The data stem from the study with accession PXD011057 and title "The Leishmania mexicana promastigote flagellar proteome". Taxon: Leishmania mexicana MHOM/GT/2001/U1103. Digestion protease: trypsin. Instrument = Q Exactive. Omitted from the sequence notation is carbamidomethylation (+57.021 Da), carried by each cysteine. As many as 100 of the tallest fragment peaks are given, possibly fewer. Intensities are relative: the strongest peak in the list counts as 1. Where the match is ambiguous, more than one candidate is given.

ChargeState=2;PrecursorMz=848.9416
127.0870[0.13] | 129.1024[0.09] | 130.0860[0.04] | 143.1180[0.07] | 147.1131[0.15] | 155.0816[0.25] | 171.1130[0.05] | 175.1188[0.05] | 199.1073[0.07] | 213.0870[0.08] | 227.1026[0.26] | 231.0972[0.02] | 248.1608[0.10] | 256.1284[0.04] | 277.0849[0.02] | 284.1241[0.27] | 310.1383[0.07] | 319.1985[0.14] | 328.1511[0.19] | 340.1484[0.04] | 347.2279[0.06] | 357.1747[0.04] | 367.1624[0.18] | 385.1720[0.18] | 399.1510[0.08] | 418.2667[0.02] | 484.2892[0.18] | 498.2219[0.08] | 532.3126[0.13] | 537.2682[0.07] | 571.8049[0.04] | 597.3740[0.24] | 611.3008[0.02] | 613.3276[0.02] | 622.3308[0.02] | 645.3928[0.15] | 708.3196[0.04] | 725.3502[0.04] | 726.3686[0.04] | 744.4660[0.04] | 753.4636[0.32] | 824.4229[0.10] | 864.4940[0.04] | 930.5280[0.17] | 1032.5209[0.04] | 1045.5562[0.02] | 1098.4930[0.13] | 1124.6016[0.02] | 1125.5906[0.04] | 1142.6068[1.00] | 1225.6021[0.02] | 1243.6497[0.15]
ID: AVGPETPDGEVLNVATK - secure
Modified residues: none | Calculated mass: 1695.8679 Da | Error: +0.4 ppm | Backbone bonds with an ion: 12 of 16 | Order not shown by the fragments: A1-V2, G3-E5, G9-E10
Assignments: GP-CO internal (127.0870); y1-H2O (129.1024); y1-NH3 (130.0860); a2 (143.1180); y1 (147.1131); GP internal (155.0816); b2 (171.1130); TP internal (199.1073); PD internal (213.0870); PE internal (227.1026); ET internal (231.0972); y2 (248.1608); GPE internal (284.1241); PET-H2O internal (310.1383); y3 (319.1985); PET internal (328.1511); GPET internal (385.1720); PDGE internal (399.1510); y4 (418.2667); PDGEV internal (498.2219); y5 (532.3126); b6-H2O (537.2682); y11^2 (571.8049); PDGEVL internal (611.3008); y12-H2O^2 (613.3276); y12^2 (622.3308); y6 (645.3928); y14-H2O^2 (726.3686); y7 (744.4660); y9 (930.5280); y10 (1045.5562); y11-H2O (1124.6016); y11-NH3 (1125.5906); y11 (1142.6068); y12 (1243.6497)